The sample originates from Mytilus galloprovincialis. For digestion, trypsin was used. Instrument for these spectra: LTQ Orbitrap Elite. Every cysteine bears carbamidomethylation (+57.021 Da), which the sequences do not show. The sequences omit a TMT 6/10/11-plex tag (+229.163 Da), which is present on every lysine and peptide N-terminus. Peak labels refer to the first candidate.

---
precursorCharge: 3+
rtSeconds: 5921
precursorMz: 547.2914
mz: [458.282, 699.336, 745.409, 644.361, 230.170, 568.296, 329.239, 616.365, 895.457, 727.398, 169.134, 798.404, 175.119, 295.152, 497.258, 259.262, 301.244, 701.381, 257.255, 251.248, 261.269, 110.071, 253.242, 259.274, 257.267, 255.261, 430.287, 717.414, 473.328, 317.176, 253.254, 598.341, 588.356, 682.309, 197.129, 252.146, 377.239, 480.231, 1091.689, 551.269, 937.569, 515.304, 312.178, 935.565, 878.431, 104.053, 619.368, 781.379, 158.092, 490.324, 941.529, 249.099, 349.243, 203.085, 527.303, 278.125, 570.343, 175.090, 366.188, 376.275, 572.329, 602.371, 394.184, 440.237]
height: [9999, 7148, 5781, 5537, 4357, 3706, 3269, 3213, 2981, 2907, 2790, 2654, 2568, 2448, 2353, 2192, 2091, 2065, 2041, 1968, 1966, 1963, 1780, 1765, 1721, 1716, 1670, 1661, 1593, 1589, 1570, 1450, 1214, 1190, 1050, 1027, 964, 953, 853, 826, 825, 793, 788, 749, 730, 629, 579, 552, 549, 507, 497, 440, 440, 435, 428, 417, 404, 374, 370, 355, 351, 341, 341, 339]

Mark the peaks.
y1 = 175.119, y2 = 312.178, y3 = 440.237, y4 = 497.258, y5 = 568.296, y6 = 699.336, y7 = 798.404, y8 = 895.457, b1 = 329.239, b2 = 458.282, b3 = 644.361, b4 = 745.409, b6 = 941.529, y1-NH3 = 158.092, y2-NH3 = 295.152, y4-NH3 = 480.231, y5-NH3 = 551.269, y6-NH3 = 682.309, y7-NH3 = 781.379, y8-NH3 = 878.431, b4-H2O = 727.398, a1 = 301.244, a2 = 430.287, a3 = 616.365, a4 = 717.414, PV-CO internal = 169.134, MA-CO internal = 175.090, PV internal = 197.129, MA internal = 203.085, AGQH internal = 394.184, M immonium = 104.053, H immonium = 110.071, whole tag = 230.170

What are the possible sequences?
VEWTPVMAGQHR, 99%